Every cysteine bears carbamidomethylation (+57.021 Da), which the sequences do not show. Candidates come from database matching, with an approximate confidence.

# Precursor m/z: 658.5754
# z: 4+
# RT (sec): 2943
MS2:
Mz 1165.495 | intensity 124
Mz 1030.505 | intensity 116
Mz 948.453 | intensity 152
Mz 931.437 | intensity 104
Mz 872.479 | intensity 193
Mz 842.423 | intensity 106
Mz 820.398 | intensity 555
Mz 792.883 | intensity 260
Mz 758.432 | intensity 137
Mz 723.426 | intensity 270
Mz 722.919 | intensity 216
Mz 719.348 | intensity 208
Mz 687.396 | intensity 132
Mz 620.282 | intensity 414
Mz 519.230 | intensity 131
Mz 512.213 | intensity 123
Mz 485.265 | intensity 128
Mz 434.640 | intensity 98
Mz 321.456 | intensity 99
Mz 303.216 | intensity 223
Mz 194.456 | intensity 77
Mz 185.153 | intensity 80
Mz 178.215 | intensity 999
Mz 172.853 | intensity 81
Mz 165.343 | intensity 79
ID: AK(gg)NSSDAK(gg)LEPTNVQTVTCSPR
How sure: speculative
Not ruled out: none found
Precursor neutral mass: 2630.272 Da
Assignments: 519.230 y4, 620.282 y5, 719.348 y6, 820.398 y7, 948.453 y8, 1030.505 b8, 792.883 b13++, 842.423 b14++, 931.437 y8-NH3

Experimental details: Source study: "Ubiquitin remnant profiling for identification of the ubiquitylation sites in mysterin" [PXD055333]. Sample from Homo sapiens. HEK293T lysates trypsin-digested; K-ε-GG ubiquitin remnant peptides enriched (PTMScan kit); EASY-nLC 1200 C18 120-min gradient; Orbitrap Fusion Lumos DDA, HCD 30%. Sample details: strain: HEK293T; material: cells; extract: K-ε-GG ubiquitin remnant peptide enrichment. Cleavage enzyme: trypsin. Mass spectrometer: Orbitrap Fusion Lumos. Fragmentation method: HCD.